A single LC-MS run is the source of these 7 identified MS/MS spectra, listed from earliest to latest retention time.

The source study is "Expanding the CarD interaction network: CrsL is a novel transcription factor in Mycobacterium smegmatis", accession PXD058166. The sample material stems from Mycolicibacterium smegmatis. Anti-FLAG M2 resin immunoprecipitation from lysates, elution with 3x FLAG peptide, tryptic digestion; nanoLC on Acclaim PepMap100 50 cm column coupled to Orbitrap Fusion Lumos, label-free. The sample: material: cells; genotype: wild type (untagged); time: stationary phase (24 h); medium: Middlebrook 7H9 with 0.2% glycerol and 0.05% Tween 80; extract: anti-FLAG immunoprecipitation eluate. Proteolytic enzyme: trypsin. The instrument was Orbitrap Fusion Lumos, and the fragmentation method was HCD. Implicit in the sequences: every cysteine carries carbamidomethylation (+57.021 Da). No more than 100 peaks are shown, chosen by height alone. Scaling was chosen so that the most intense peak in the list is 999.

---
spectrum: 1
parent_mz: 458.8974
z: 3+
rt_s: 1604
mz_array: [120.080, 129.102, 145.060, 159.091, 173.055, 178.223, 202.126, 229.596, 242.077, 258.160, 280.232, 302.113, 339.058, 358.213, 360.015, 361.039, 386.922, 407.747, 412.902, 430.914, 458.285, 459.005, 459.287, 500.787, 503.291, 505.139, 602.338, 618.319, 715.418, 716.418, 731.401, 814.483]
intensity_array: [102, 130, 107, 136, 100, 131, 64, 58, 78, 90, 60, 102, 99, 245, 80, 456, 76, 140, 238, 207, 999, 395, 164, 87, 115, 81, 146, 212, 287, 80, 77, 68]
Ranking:
1) DGSDWVLNGQKR, 0.85
2) none of these, 0.15
Fragment ions: 145.060 a2, 159.091 imm(W), 173.055 b2, 242.077 b3-H2O, 358.213 y6++, 407.747 y7++, 500.787 y8++, 602.338 y5, 715.418 y6, 716.418 y6 13C, 814.483 y7

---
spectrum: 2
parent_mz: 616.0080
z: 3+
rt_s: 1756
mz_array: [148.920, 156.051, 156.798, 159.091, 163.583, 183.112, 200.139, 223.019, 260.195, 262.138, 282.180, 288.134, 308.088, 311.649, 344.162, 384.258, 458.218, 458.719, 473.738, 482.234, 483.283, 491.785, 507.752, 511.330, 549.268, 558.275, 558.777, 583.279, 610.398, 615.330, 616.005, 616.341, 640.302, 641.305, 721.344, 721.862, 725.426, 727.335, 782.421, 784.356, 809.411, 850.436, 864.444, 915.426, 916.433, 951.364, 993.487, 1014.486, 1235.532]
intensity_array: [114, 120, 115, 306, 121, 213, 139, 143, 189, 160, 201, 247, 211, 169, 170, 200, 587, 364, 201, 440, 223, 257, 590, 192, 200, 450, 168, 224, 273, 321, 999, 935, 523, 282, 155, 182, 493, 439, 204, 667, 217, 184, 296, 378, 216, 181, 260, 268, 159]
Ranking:
1) RLVAAVDKEMTTDGVIK, 0.90
Fragment ions: 260.195 y2, 491.785 b9++, 511.330 b5, 610.398 b6, 616.005 precursor+++, 616.341 precursor+++ 13C, 725.426 b7, 864.444 y8, 993.487 y9
Apparently also in the isolation window: THRYEVEVTWTGNTGSGTSGYR (4+, m/z 615.29): 482.234 y4, 558.275 b4, 583.279 y5, 640.302 y6, 727.335 y7, 784.356 y8, 915.426 b7

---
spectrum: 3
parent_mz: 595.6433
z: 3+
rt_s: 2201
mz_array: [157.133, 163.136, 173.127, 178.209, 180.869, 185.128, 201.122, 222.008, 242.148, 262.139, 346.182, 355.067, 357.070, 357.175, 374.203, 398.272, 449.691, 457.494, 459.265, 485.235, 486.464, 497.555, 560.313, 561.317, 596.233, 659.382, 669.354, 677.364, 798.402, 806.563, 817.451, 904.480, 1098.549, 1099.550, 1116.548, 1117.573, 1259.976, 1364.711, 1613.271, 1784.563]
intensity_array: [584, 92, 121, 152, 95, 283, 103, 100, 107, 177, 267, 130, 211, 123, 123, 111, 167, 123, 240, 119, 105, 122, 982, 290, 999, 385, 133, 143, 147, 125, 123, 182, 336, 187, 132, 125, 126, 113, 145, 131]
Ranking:
1) AIAGLDQPDSGTVTINGR, 0.90
Fragment ions: 157.133 a2, 173.127 int(TV-CO), 185.128 b2, 201.122 int(TV), 242.148 int(IAG), 346.182 y3, 357.175 int(LDQ), 459.265 y4, 560.313 y5, 561.317 y5 13C, 659.382 y6, 669.354 b7, 817.451 y8, 904.480 y9, 1098.549 y11-H2O, 1099.550 y11-H2O 13C

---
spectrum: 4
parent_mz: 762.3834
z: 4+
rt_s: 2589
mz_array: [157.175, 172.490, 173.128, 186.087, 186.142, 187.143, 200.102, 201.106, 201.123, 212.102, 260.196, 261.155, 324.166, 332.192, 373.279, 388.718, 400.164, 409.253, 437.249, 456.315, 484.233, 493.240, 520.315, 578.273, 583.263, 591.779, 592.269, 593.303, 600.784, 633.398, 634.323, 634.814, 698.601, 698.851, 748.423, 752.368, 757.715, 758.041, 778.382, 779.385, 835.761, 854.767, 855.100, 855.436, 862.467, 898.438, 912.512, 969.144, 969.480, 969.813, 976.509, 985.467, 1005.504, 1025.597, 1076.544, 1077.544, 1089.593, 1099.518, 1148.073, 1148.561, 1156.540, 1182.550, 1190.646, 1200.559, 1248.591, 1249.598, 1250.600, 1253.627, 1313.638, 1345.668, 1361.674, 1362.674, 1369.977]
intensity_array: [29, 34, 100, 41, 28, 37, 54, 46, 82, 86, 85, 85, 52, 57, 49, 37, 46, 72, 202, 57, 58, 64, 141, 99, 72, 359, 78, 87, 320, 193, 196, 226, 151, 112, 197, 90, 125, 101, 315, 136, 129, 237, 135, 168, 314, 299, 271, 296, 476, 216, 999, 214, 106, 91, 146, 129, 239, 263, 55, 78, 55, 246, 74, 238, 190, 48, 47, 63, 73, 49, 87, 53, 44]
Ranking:
1) AAGGPMGPLGAKDGDVYKIGDAGGLGQNFAGGK, 0.90
Fragment ions: 186.087 int(AGG), 200.102 b3, 212.102 int(GGP), 261.155 y3, 332.192 y4, 593.303 y6, 752.368 b9, 778.382 y8, 779.385 y8 13C, 835.761 y26+++, 854.767 y27+++, 855.100 y27+++ 13C, 855.436 y27+++ 13C2, 1005.504 y11, 1076.544 y12, 1077.544 y12 13C, 1148.073 y24++, 1248.591 y14, 1249.598 y14 13C, 1250.600 y14 13C2, 1361.674 y15, 1362.674 y15 13C

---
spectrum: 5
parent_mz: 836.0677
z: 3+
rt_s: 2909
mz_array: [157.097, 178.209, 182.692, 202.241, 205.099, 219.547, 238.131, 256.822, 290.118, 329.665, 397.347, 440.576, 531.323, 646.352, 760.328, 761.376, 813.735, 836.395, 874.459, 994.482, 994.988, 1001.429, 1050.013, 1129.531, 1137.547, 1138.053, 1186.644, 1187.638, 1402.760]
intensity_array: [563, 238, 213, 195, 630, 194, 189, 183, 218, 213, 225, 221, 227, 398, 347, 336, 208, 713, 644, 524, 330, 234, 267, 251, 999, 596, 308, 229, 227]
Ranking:
1) TMGTQADYSHEVAQIIDDEVRK, 0.90
Fragment ions: 205.099 a2, 290.118 b3, 531.323 y4, 646.352 y5, 760.328 b14++, 761.376 y6, 874.459 y7, 994.482 y17++, 994.988 y17++ 13C, 1050.013 y18-NH3++, 1137.547 y20++, 1138.053 y20++ 13C, 1186.644 y10, 1187.638 y10 13C

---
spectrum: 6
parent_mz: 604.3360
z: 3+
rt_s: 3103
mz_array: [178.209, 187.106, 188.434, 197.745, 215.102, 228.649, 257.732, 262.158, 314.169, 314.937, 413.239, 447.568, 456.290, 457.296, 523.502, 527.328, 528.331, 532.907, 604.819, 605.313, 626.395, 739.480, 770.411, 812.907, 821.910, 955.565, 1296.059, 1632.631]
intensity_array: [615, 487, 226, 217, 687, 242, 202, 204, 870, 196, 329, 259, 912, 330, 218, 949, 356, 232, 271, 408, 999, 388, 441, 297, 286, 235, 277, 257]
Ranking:
1) DVVVVSASGEEIVAPIAR, 0.90
Fragment ions: 187.106 a2, 215.102 b2, 228.649 y4++, 314.169 b3, 413.239 b4, 456.290 y4, 457.296 y4 13C, 527.328 y5, 528.331 y5 13C, 626.395 y6, 739.480 y7

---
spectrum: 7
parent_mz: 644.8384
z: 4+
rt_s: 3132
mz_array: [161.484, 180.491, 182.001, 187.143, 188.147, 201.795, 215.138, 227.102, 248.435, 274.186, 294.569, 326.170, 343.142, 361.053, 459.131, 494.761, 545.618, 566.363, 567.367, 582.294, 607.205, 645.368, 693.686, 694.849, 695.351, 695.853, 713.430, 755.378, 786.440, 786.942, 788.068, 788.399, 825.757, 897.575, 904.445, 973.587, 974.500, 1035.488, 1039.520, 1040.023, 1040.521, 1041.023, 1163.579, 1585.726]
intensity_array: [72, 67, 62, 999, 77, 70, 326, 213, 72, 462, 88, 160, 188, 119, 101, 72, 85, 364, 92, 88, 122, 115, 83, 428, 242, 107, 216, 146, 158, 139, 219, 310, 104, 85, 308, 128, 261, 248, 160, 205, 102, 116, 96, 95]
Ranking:
1) TLVGQPHLNLDPQKMWTLDDVR, 0.90
Fragment ions: 187.143 a2, 188.147 a2 13C, 215.138 b2, 274.186 y2, 326.170 int(LDP), 582.294 y9++, 694.849 y11++, 695.351 y11++ 13C, 695.853 y11++ 13C2, 788.068 y20+++, 788.399 y20+++ 13C, 825.757 y21+++, 904.445 y7, 1035.488 y8, 1039.520 y17++, 1040.023 y17++ 13C, 1040.521 y17++ 13C2, 1041.023 y17++ 13C3, 1163.579 y9